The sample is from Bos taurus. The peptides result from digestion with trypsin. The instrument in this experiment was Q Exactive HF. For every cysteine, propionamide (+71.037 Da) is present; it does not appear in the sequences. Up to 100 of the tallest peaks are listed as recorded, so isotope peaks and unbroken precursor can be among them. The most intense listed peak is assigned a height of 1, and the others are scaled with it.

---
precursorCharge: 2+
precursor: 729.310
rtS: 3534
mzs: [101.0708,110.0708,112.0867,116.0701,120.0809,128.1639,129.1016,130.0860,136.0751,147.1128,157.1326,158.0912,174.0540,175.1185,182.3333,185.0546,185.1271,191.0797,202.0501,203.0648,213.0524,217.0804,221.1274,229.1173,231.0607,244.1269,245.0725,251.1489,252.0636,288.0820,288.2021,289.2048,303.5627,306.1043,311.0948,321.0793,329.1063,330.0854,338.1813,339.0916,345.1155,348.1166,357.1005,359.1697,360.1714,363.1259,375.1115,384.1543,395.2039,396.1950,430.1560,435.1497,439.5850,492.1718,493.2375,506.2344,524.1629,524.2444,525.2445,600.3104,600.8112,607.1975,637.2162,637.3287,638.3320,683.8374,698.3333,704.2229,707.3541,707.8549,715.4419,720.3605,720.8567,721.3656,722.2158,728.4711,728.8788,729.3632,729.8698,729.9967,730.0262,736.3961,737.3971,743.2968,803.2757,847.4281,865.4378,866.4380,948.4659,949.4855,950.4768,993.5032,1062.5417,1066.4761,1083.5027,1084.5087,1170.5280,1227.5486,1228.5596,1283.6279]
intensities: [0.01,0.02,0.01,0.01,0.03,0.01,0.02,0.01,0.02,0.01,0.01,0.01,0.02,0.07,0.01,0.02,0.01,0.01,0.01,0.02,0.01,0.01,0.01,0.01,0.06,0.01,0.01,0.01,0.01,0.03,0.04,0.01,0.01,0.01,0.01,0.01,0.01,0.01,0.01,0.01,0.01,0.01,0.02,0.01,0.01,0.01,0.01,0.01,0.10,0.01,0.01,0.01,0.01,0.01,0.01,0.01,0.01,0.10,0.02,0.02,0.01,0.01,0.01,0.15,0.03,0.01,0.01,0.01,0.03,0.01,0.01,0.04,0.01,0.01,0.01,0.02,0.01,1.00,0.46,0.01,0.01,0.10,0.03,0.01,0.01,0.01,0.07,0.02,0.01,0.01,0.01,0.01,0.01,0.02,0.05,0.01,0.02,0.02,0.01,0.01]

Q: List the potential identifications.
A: DDGSW[Dioxidation]EVIEGYR (prob. 90%)

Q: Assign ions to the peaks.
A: 637.3287 y5, 524.2444 y4, 395.2039 y3, 736.3961 y6, 865.4378 y7, 175.1185 y1, 231.0607 b2, 1083.5027 y8, 288.0820 b3, 638.3320 y5+i, 737.3971 y6+i, 203.0648 a2, 136.0751 imm(Y), 866.4380 y7+i, 1170.5280 y9, 1227.5486 y10, 1066.4761 y8-NH3, 525.2445 y4+i, 357.1005 b4-H2O, 847.4281 y7-H2O, 1084.5087 y8+i, 348.1166 internal-W[Dioxidation]E, 338.1813 y2, 375.1115 b4, 1228.5596 y10+i, 345.1155 internal-GSW[Dioxidation]-H2O, 722.2158 b6, 803.2757 b7-H2O, 435.1497 internal-SW[Dioxidation]E, 158.0912 y1-NH3, 112.0867 imm(R-NH3), 229.1173 internal-EV, 492.1718 internal-GSW[Dioxidation]E, 363.1259 internal-GSW[Dioxidation], 506.2344 y4-H2O, 213.0524 b2-H2O

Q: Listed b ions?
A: b2, b3, b4 and b6.

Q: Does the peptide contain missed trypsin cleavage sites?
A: None.